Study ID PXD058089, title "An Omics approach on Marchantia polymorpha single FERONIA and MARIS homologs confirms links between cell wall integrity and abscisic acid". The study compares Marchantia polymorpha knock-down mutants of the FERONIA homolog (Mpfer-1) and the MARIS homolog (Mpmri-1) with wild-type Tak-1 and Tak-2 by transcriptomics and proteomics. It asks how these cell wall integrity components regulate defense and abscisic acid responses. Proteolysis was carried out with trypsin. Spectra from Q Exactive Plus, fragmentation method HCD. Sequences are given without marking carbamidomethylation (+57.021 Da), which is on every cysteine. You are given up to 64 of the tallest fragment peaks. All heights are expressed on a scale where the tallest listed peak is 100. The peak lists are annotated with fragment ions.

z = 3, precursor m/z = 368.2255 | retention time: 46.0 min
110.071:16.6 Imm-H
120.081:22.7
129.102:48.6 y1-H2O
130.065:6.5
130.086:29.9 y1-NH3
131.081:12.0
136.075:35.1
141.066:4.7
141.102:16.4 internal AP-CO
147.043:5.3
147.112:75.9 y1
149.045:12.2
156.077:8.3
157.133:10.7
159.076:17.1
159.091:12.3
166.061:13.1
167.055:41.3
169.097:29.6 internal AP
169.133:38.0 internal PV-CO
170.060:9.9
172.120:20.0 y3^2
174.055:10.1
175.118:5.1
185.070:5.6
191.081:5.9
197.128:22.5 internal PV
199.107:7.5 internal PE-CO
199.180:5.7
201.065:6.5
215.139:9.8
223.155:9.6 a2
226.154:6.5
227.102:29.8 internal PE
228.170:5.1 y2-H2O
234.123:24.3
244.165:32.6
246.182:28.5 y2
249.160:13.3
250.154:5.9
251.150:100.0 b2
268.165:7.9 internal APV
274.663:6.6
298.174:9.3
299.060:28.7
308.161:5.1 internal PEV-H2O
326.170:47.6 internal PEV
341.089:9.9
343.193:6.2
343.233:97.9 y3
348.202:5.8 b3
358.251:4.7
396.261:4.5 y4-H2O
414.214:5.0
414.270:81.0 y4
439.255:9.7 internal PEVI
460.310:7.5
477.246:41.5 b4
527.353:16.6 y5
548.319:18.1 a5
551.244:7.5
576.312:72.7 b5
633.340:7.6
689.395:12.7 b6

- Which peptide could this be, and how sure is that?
  LHPEVIAPVK
Confidence: high, 99%

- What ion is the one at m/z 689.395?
  The identity of the m/z 689.395 peak is b6: the first 6 residues (LHPEVI), charge 1+.

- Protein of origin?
  Large ribosomal subunit protein bL9c (AXG93_620s1260, A0A176VQT9), residues 191 to 200.